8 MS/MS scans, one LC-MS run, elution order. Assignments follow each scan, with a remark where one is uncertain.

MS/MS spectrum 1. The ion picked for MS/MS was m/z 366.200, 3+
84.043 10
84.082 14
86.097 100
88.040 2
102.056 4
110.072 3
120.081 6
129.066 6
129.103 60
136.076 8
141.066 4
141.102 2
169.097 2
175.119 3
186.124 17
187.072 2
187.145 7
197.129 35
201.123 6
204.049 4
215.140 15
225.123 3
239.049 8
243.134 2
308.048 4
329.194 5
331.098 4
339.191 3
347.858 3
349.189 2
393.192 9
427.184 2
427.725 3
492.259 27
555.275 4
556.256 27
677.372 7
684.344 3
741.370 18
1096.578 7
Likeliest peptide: ELIGKYAM[+15.9949]R (99%)
Ions assigned:
y1 +R 175.12
y3 +AM[+15.9949] 393.19
y4 +Y 556.26
y5 +K 684.34
y6 +G 741.37
b2 +EL 243.13
y3-CH4SO 329.19
y4-CH4SO 492.26
y6-CH4SO 677.37
b2-H2O 225.12
a1 102.06
a2 215.14
parent 1096.58
internal GK 186.12
internal GKY 349.19
immonium E-H2O 84.04
immonium K-NH3 84.08
immonium L/I 86.10
immonium Y 136.08

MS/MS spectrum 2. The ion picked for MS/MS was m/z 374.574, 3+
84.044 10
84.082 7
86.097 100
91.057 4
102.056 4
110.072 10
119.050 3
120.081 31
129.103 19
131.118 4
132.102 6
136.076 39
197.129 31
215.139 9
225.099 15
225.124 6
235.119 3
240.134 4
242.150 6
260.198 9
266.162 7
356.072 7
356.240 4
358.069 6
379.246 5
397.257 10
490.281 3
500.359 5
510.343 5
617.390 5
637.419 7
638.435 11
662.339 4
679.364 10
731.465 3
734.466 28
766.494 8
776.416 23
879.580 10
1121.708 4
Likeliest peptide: ELIQKIHKL (99%)
Ions assigned:
y1 +L 132.10
y2 +K 260.20
y3 +H 397.26
y4 +I 510.34
y5 +K 638.44
y6 +Q 766.49
y7 +I 879.58
y3-H2O 379.25
b2-H2O 225.12
a1 102.06
a2 215.14
parent 1121.71
immonium E-H2O 84.04
immonium K-NH3 84.08
immonium L/I 86.10
immonium H 110.07

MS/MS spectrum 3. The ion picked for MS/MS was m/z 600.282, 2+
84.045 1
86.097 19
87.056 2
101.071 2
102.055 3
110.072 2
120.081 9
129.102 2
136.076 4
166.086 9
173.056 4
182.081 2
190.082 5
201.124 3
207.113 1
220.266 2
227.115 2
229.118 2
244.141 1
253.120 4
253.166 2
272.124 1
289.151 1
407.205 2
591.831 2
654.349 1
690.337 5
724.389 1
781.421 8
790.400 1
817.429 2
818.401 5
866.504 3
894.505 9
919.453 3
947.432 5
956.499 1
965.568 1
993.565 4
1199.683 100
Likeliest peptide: SRYPWQESF (95%)
Ions assigned:
y1 +F 166.09
y2 +S 253.12
b2 +SR 244.14
b3 +Y 407.21
b5 +PW 690.34
b6 +Q 818.40
b7 +E 947.43
b2-NH3 227.12
a6 790.40
immonium E-H2O 84.05
immonium Q 101.07
immonium E 102.06
immonium F 120.08
immonium Y 136.08

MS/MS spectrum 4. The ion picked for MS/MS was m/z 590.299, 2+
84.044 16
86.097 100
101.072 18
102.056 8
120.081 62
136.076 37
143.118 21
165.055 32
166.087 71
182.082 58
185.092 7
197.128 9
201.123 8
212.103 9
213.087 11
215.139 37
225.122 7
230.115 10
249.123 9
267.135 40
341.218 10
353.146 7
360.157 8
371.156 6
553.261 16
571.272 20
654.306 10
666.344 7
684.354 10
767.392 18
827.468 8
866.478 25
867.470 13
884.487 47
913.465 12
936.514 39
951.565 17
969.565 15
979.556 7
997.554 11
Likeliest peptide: LPDGTSLTQTF (90%)
Ions assigned:
y1 +F 166.09
y2 +T 267.14
b6 571.27
b7 +L 684.35
b9 +TQ 913.47
y2-H2O 249.12
b6-H2O 553.26
b7-H2O 666.34
b8-H2O 767.39
internal PD-CO 185.09
internal LT-H2O 197.13
internal SL 201.12
internal TQ-H2O 212.10
internal PD 213.09
internal LT 215.14
internal TQ 230.12
internal PDGT 371.16
immonium Q-NH3 84.04
immonium L/I 86.10
immonium Q 101.07
immonium F 120.08

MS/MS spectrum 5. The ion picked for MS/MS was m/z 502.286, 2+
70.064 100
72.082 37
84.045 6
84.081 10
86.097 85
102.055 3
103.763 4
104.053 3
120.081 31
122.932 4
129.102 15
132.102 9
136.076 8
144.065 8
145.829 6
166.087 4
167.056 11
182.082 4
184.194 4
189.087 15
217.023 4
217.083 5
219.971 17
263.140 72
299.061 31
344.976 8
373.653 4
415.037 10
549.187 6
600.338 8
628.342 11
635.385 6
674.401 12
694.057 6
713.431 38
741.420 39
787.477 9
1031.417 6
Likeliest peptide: DTIARALPF (65%)
Ions assigned:
y1 +F 166.09
y2 +P 263.14
y6 674.40
y7 +I 787.48
b2 +DT 217.08
b6 628.34
b7 +L 741.42
a2 189.09
a7 713.43
immonium P 70.06
immonium L/I 86.10
immonium F 120.08

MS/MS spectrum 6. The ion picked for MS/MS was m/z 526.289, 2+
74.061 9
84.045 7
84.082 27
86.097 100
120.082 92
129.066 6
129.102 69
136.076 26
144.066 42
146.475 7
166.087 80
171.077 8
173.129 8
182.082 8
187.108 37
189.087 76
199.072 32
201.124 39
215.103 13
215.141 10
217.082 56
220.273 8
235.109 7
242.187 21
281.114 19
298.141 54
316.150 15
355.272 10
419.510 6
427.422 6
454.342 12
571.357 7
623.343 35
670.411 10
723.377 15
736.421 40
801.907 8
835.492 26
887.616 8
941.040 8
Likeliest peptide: DTVLKITDF (95%)
Ions assigned:
y1 +F 166.09
y2 +D 281.11
y5 +KIT 623.34
y6 +L 736.42
y7 +V 835.49
b2 +DT 217.08
b3 +V 316.15
b6 +LKI 670.41
b2-H2O 199.07
b3-H2O 298.14
a2 189.09
internal TV-CO 173.13
internal TV 201.12
internal IT 215.14
internal LK 242.19
internal LKI 355.27
internal VLKI 454.34
immonium T 74.06
immonium K-NH3 84.08
immonium L/I 86.10
immonium F 120.08

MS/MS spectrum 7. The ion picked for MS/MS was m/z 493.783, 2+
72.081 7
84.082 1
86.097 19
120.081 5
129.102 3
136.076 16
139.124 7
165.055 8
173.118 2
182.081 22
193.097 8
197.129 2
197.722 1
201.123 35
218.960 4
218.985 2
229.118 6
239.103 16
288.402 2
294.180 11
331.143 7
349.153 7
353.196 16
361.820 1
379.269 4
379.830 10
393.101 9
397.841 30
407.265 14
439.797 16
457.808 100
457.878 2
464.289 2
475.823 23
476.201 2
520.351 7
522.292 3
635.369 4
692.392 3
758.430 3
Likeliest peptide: DIPPVLLGY (90%)
Ions assigned:
y1 +Y 182.08
y2 +G 239.10
y7 758.43
b2 +DI 229.12
b5 +PPV 522.29
b6 +L 635.37
a2 201.12
internal PPV 294.18
internal IPPV 407.27
internal PPVLL 520.35
immonium V 72.08
immonium L/I 86.10
immonium Y 136.08

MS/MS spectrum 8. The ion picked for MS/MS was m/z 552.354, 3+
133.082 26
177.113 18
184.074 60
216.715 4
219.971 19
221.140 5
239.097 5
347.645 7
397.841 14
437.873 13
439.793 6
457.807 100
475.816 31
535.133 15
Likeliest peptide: no peptide assigned

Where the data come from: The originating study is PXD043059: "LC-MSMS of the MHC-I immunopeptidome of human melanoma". Source species: Homo sapiens. Conditions of this sample: extract: MHC class I immunoprecipitated peptides. No protease digestion was performed before the peptides were measured. Acquisition was done on orbitrap.